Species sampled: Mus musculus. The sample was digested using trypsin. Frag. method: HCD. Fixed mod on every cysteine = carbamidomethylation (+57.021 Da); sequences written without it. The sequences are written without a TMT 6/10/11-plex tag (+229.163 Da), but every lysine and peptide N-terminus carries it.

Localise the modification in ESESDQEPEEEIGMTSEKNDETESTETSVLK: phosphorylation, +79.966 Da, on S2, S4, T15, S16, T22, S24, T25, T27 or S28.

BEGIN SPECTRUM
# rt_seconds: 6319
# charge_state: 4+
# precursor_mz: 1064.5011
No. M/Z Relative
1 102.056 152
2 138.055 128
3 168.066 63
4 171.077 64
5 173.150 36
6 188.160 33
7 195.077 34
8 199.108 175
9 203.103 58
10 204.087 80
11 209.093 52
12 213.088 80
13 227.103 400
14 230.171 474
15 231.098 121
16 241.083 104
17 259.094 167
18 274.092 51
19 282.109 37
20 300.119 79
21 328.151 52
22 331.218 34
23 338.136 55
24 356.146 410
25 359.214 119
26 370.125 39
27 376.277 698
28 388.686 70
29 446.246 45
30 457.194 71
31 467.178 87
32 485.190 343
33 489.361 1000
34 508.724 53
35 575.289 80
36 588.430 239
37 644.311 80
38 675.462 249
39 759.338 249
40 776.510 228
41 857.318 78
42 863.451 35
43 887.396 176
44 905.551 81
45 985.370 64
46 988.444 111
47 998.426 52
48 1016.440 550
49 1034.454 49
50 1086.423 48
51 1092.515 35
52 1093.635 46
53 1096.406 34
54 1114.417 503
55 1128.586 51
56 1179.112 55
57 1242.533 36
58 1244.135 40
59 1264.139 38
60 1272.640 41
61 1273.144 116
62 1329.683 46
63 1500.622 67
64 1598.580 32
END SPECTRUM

The position is S4, as in ESES(ph)DQEPEEEIGMTSEKNDETESTETSVLK. The assignment to S4 agrees with b2 at 446.246 and b3 at 575.289, while the assignment to S2 does not. Modification at S4 explains b5 at 857.318, b6 at 985.370 and b7 at 1114.417; modification at T15 does not. Agreement with b5 at 857.318, b6 at 985.370 and b7 at 1114.417 is found for S4 but not for S16.

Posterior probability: 99%
Fragment matches:
m/z 102.056: immonium E
m/z 199.108: int EP-28
m/z 203.103: int ET-28
m/z 209.093: int EP-18
m/z 213.088: int ET-18
m/z 227.103: int EP
m/z 230.171: cleaved tag
m/z 231.098: int ET
m/z 241.083: int EE-18
m/z 259.094: int EE
m/z 331.218: a1
m/z 338.136: int EPE-18
m/z 356.146: int EPE
m/z 359.214: b1
m/z 376.277: y1
m/z 446.246: b2
m/z 485.190: int EPEE
m/z 489.361: y2
m/z 575.289: b3
m/z 588.430: y3
m/z 644.311: b4-98
m/z 675.462: y4
m/z 759.338: b5-98
m/z 776.510: y5
m/z 857.318: b5
m/z 887.396: b6-98
m/z 905.551: y6
m/z 985.370: b6
m/z 1016.440: b7-98
m/z 1086.423: a7
m/z 1093.635: y8
m/z 1096.406: b7-18
m/z 1114.417: b7
m/z 1242.533: b9-98
m/z 1244.135: y18^2+
m/z 1264.139: y19-17^2+
m/z 1272.640: y19^2+
m/z 1273.144: y19^2+ isotope
m/z 1500.622: b11-98